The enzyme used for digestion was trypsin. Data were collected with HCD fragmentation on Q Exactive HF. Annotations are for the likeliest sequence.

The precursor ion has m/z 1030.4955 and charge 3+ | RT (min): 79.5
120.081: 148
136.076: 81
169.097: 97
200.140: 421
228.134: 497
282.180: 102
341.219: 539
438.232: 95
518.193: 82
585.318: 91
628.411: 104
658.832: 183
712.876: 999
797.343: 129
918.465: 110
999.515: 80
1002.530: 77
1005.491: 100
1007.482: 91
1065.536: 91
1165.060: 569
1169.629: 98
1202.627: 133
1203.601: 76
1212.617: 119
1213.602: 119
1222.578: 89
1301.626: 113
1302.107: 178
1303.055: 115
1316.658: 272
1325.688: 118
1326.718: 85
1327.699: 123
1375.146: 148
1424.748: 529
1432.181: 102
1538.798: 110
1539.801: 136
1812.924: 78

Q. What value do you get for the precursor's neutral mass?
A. 3088.465 Da [(m/z − 1.00728) × 3].

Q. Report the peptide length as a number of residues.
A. Length: 27 residues.

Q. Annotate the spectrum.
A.
| m/z | ion |
|---|---|
| 438.232 | y3 +YQK |
| 918.465 | y7 |
| 1065.536 | y8 +F |
| 1212.617 | y9 +F |
| 1325.688 | y10 +I |
| 1424.748 | y11 +V |
| 712.876 | y11^2+ |
| 1538.798 | y13 +GG |
| 1007.482 | y17^2+ |
| 1165.060 | y20^2+ +PSM |
| 1222.578 | y21^2+ +D |
| 1301.626 | y23^2+ +SA |
| 1375.146 | y24^2+ +F |
| 228.134 | b2 +NL |
| 341.219 | b3 +L |
| 200.140 | a2 |
| 518.193 | internal PSMSN(deam) |
| 120.081 | immonium F |
| 136.076 | immonium Y |
| 1539.801 | y13 M+1 |

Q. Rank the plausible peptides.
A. {"NLLFSADPSMSN(deam)C(cam)IGGVIFFHETLYQK": "85%"}

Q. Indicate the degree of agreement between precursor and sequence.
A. The m/z calculates to 1030.4964, so the error is -0.9 ppm.

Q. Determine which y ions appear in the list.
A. y3, y7, y8, y9, y10, y11, y13, y17, y20, y21, y23 and y24.